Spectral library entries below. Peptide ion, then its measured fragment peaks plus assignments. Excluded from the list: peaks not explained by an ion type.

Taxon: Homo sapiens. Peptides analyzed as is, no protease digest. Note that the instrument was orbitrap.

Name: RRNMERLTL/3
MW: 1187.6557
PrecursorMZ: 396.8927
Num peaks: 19
112.087 7 R-NH3 immonium
132.102 15 y1
157.108 10 b2²⁺
215.139 4 y2-H2O
233.150 9 y2
279.651 5 b4²⁺
410.225 11 b3-NH3
427.252 6 b3
502.336 6 y4
520.775 5 b8-NH3²⁺
541.268 5 b4-NH3
631.377 6 y5
670.311 4 b5-NH3
687.335 17 b5
762.418 5 y6
826.410 82 b6-NH3
843.436 25 b6
939.495 12 b7-NH3
1188.662 100 precursor
Assignment confidence: very strong, 99%

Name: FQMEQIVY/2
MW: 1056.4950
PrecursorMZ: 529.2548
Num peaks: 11
120.081 100 F immonium
136.076 80 Y immonium
182.081 86 y1
276.135 61 b2
281.150 12 y2
389.148 28 internal-QME
407.174 10 b3
502.234 8 internal-MEQI
536.218 24 b4
647.250 6 b5-NH3
664.274 11 b5
Assignment confidence: very strong, 99%

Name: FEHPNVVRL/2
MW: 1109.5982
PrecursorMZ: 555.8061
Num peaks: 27
110.071 61 H immonium
112.087 2 R-NH3 immonium
120.081 29 F immonium
132.102 8 y1
212.103 5 internal-PN
235.119 3 internal-HP
239.114 3 internal-EH-CO
249.099 6 internal-EH-H2O
249.123 7 a2
267.109 7 internal-EH
271.177 2 y2-NH3
277.120 2 b2
288.204 2 y2
311.171 7 internal-PNV
349.222 3 y6²⁺
387.272 2 y3
396.166 4 b3-H2O
410.238 1 internal-PNVV
414.177 10 b3
448.231 1 internal-HPNV
486.339 4 y4
566.341 2 internal-PNVVR
583.355 3 y5-NH3
600.383 8 y5
680.409 6 y6-NH3
697.435 100 y6
834.495 17 y7
Assignment confidence: very strong, 99%